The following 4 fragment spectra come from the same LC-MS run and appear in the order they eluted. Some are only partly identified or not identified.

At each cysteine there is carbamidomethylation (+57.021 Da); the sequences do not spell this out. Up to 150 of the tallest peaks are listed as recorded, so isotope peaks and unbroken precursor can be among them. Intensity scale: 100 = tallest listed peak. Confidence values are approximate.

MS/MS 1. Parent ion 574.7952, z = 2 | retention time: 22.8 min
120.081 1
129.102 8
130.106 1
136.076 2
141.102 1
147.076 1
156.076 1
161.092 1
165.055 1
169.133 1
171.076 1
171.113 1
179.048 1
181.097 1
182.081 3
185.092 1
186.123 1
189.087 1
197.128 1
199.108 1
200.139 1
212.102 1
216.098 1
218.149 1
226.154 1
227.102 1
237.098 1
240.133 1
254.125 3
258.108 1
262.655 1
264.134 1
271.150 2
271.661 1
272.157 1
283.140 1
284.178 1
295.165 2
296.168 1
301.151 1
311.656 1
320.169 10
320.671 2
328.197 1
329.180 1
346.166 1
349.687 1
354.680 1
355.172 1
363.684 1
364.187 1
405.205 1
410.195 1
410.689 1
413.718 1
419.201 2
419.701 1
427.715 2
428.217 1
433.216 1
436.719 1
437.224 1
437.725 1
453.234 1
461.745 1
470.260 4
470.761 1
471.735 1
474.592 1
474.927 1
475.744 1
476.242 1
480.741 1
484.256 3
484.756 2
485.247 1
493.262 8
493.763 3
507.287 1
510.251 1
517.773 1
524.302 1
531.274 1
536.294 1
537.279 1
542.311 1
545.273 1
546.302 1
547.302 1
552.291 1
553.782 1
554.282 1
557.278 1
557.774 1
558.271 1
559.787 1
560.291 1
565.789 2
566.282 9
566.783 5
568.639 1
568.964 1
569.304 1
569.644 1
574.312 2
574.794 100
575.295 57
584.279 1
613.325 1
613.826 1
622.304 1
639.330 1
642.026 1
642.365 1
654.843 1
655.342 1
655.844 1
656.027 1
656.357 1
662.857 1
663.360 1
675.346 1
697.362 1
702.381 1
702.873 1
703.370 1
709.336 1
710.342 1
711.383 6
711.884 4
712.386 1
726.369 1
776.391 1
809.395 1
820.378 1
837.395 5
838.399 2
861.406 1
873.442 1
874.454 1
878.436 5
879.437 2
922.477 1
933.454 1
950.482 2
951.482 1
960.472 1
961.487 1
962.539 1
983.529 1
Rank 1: NRPRDSQLY (prob. 0.98)
Intensity explained: 74%
Species: Homo sapiens
Neutral mass: 1147.576 Da
Interpreted peaks: precursor²⁺ = 574.794; precursor²⁺ M+1 = 575.295; b5²⁺ = 320.169; precursor-NH3²⁺ = 566.282; b7-NH3 = 837.395; y7 = 878.436; precursor-NH3²⁺ M+1 = 566.783; y1 = 182.081; b2-NH3 = 254.125; b8²⁺ = 484.256; b2 = 271.150; b7²⁺ = 427.715; y7 M+1 = 879.437; b5²⁺ M+1 = 320.671; y2 = 295.165; precursor-H2O²⁺ = 565.789; b7-NH3 M+1 = 838.399; b7-NH3²⁺ = 419.201; imm Y = 136.076; b8²⁺ M+1 = 484.756; b8-NH3 = 950.482; b6²⁺ = 363.684; b5 = 639.330; internal-SQ = 216.098; b7²⁺ M+1 = 428.217; b5-NH3 = 622.304; b6-NH3 = 709.336; b8-NH3²⁺ = 475.744; b5-NH3²⁺ = 311.656; b8-NH3 M+1 = 951.482; internal-SQL = 329.180; b6-NH3²⁺ = 355.172; b7-NH3²⁺ M+1 = 419.701; y4 = 510.251; b6-H2O²⁺ = 354.680; b6²⁺ M+1 = 364.187; b6 = 726.369; y8²⁺ = 517.773; b8-NH3²⁺ M+1 = 476.242; internal-PRDSQL = 697.362; b4 = 524.302; internal-PRDSQ = 584.279; b4²⁺ = 262.655; y2 M+1 = 296.168; b6-NH3 M+1 = 710.342; y7-NH3 = 861.406

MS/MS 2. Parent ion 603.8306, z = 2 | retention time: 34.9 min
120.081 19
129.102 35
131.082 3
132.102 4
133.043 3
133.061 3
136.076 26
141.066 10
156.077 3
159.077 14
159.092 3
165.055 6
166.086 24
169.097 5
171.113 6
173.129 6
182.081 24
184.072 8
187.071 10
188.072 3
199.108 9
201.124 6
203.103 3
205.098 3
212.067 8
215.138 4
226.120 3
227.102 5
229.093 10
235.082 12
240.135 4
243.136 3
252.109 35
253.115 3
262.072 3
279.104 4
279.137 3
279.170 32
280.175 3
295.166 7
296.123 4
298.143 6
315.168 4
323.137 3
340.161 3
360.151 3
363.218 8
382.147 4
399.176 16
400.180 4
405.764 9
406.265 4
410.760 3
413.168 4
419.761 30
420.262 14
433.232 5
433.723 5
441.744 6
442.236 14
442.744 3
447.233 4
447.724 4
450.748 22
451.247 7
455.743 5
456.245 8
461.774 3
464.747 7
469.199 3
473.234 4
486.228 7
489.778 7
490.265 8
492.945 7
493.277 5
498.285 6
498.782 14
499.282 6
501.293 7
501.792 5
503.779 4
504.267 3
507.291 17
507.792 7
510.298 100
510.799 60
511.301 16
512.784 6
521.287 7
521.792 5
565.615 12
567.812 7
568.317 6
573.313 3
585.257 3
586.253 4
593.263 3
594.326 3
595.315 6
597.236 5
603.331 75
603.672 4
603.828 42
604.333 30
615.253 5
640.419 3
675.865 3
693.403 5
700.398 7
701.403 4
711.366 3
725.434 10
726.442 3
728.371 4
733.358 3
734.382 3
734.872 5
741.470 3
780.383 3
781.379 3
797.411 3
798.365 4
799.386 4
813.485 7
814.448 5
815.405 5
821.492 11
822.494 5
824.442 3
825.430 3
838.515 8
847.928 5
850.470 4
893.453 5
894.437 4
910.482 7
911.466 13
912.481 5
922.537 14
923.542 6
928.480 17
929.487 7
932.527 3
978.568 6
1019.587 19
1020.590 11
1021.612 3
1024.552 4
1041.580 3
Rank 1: NNKEKNSILF (prob. 0.90)
Intensity explained: 22%
Species: Homo sapiens
Neutral mass: 1205.647 Da
Interpreted peaks: precursor²⁺ = 603.828; y2 = 279.170; precursor²⁺ M+1 = 604.333; y1 = 166.086; imm F = 120.081; b8 = 928.480; b8-NH3 = 911.466; b2 = 229.093; b2-NH3 = 212.067; b4 = 486.228; b9²⁺ = 521.287; b8²⁺ = 464.747; b8 M+1 = 929.487; y8²⁺ = 489.778; b8-H2O = 910.482; b9-NH3²⁺ = 512.784; y8 = 978.568; precursor-NH3²⁺ = 595.315; b8-H2O²⁺ = 455.743; b7 = 815.405; b9²⁺ M+1 = 521.792; internal-NSI = 315.168; y7 = 850.470; b6 = 728.371; b7-NH3 = 798.365; b9-NH3 = 1024.552; b4-NH3 = 469.199; b9 = 1041.580; y2 M+1 = 280.175; b3-NH3 = 340.161

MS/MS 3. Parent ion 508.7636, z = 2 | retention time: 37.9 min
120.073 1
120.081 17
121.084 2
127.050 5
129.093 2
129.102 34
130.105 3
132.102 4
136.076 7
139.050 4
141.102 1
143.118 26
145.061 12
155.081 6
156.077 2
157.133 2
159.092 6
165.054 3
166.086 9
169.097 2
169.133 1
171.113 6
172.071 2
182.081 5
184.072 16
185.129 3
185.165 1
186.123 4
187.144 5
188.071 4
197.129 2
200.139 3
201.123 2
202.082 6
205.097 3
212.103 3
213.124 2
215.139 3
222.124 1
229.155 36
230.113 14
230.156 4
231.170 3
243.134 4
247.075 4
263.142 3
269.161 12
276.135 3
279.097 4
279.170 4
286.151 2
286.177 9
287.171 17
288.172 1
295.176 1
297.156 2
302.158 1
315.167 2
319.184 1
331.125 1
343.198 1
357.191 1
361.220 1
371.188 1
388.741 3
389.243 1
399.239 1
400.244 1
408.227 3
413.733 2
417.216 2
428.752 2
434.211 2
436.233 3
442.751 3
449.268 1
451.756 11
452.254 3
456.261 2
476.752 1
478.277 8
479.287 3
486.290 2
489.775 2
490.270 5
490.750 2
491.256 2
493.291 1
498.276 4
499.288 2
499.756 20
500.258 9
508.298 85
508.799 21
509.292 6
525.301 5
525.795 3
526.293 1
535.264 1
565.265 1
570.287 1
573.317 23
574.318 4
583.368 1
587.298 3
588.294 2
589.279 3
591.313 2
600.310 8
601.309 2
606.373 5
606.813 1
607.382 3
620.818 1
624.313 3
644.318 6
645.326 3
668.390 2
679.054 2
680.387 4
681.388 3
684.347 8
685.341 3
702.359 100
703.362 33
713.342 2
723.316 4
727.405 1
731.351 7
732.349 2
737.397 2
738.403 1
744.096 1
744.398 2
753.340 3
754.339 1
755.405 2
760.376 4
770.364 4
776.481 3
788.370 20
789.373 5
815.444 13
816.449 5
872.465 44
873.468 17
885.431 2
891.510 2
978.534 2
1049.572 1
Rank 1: SGGLGEPRML (prob. 0.85)
Intensity explained: 34%
Species: Homo sapiens
Neutral mass: 1015.513 Da
Interpreted peaks: y6 = 702.359; y8 = 872.465; y6 M+1 = 703.362; precursor-H2O²⁺ = 499.756; y8 M+1 = 873.468; a4 = 287.171; b3-H2O = 184.072; y7 = 815.444; b2 = 145.061; precursor-H2O²⁺ M+1 = 500.258; y6-H2O = 684.347; b3 = 202.082; y7 M+1 = 816.449; b2-H2O = 127.050; y1 = 132.102; y7²⁺ = 408.227; y2 = 263.142; b4 = 315.167; b4-H2O = 297.156; b9-H2O²⁺ = 434.211; b9 = 885.431; a4 M+1 = 288.172
Further peaks fit a co-eluting peptide: GSGIERMGPL/2 at m/z 508.76, with y2 = 229.155; y3 = 286.177; y4 = 417.216; y5 = 573.317; b6 = 600.310; b7 = 731.351; b8 = 788.370

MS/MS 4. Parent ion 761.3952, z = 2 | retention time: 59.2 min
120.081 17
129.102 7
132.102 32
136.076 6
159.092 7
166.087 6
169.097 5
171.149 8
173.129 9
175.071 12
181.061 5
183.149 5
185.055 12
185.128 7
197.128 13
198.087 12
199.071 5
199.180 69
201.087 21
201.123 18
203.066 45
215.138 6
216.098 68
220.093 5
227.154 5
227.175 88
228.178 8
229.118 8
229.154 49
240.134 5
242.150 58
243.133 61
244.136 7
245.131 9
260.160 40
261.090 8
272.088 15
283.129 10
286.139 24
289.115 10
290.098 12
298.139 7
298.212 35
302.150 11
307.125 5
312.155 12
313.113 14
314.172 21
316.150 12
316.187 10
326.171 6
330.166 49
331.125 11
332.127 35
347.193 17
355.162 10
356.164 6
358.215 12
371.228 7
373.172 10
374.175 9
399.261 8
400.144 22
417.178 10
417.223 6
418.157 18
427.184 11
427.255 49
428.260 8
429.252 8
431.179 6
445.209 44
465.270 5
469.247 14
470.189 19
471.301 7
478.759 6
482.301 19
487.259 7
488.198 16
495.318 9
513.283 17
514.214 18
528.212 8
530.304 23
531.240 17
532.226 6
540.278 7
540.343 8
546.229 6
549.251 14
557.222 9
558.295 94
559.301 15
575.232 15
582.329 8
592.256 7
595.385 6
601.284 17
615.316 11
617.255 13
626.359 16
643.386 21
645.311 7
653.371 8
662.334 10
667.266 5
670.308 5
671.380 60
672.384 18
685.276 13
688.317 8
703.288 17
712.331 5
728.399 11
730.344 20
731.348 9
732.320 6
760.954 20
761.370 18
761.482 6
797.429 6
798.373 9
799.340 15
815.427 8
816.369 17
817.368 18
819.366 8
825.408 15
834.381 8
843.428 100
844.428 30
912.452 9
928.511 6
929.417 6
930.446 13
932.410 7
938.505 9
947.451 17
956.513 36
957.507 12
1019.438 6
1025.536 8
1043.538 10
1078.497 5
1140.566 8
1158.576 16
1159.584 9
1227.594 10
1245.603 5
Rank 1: none found
Neutral mass: 1520.776 Da

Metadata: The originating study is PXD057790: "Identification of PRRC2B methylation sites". Origin (species): Homo sapiens. Conditions of this sample: strain: HEK 293T; extract: chymotrypsin digest. The enzyme used for digestion was chymotrypsin. Acquisition details: instrument Q Exactive, fragmentation HCD.